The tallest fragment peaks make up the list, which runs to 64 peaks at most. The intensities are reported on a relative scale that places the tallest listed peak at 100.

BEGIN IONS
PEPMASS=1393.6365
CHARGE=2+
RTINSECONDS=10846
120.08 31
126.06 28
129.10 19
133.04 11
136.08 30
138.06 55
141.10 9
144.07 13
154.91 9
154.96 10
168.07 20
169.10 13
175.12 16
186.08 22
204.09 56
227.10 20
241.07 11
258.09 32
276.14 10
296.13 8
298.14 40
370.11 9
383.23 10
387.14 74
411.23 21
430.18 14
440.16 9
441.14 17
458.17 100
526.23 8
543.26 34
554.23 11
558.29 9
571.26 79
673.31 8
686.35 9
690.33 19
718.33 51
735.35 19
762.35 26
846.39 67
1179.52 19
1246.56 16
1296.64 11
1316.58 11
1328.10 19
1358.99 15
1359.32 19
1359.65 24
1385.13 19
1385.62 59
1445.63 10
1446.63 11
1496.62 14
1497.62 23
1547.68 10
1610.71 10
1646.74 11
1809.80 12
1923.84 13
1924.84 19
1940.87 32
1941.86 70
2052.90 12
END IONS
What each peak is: 296.13 [y2]; 762.35 [y6]; 1179.52 [y10]; 1496.62 [y13]; 1940.87 [y17]; 258.09 [b2]; 387.14 [b3]; 458.17 [b4]; 571.26 [b5]; 718.33 [b6]; 846.39 [b7]; 1923.84 [y17-NH3]; 440.16 [b4-H2O]; 133.04 [a1]; 430.18 [a4]; 543.26 [a5]; 690.33 [a6]; 298.14 [internal PEA]; 411.23 [internal PEAL]; 558.29 [internal PEALF]; 686.35 [internal PEALFQ]; 120.08 [imm(F)]; 136.08 [imm(Y)]; 1497.62 [y13 13C]; 1924.84 [y17-NH3 13C]; 1941.86 [y17 13C]
Putative peptide: C[Carbamidomethyl]PEALFQPSFLGMESC[Carbamidomethyl]GIHETVYN (confidence 0.90)
PTMs: carbamidomethylation on C1 and carbamidomethylation on C16; Theoretical neutral mass: 2785.2186 Da; Precursor mass error: +14.3 ppm; Matched intensity: 56%; Bond coverage: 10 of 23; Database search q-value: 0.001; Precursor neutral mass: 2785.258 Da; Specificity: one end was not made by the enzyme

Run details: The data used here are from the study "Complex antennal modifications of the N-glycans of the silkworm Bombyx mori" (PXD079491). Sampled organism(s): Bombyx mori. Sample conditions: extract: HILIC glycopeptide enrichment, trypsin in-solution digest. The proteins underwent trypsin digestion. Acquired on Q Exactive HF with HCD.